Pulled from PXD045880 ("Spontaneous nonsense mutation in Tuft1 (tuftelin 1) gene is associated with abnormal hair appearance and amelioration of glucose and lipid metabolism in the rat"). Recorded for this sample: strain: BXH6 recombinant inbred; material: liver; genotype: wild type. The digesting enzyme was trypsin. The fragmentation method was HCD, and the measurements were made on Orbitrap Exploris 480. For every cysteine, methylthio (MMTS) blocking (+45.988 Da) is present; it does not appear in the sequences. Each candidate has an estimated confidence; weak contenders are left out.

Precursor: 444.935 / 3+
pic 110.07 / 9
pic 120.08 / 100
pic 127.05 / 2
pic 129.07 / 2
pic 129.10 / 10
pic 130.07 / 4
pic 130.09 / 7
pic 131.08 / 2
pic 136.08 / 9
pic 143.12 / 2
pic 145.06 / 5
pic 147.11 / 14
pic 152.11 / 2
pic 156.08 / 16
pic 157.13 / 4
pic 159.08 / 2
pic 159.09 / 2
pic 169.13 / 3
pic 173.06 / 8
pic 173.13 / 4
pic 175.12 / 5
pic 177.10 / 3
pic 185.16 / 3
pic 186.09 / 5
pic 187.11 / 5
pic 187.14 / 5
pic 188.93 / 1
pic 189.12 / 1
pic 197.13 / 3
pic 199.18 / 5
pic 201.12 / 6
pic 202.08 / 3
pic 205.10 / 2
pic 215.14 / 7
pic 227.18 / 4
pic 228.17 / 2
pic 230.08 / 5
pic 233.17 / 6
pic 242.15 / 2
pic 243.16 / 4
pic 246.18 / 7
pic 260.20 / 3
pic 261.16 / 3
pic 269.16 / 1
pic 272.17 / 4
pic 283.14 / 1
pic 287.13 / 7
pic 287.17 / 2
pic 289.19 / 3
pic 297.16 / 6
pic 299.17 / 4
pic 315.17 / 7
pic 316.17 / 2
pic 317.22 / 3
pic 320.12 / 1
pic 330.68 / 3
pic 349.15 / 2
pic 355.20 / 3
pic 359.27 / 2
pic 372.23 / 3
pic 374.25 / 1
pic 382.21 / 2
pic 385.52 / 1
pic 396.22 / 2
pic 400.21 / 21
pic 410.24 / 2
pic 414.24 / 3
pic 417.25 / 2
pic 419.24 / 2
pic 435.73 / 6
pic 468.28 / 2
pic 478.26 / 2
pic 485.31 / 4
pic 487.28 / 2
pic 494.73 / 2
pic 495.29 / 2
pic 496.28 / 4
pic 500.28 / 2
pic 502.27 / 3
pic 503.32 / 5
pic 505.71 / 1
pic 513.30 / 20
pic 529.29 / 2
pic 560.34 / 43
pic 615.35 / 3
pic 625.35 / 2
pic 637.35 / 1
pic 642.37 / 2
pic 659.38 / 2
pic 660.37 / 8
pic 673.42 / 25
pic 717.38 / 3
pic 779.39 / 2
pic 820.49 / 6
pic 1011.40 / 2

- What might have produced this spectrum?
  * LTGQIFLGGSIVK (0.99)

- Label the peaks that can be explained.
  F immonium = 120.08, GS-18 internal = 127.05, y1-18 = 129.10, y1-17 = 130.09, TG-28 internal = 131.08, GS internal = 145.06, y1 = 147.11, TG internal = 159.08, SI-28 internal = 173.13, GQ internal = 186.09, a2 = 187.14, b2-18 = 197.13, SI internal = 201.12, GGS internal = 202.08, b2 = 215.14, y2-18 = 228.17, IF-28 internal = 233.17, QI internal = 242.15, y5-18^2+ = 243.16, y2 = 246.18, IF internal = 261.16, TGQ internal = 287.13, GQI internal = 299.17, LGGS internal = 315.17, y3 = 359.27, a4 = 372.23, b4-18 = 382.21, b4 = 400.21, y5-18 = 485.31, b5-18 = 495.29, b5-17 = 496.28, y5 = 503.32, b5 = 513.30, y6 = 560.34, b6-18 = 642.37, b6 = 660.37, y7 = 673.42, y8 = 820.49

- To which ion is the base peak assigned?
  m/z 120.08: F immonium, the immonium ion of phenylalanine.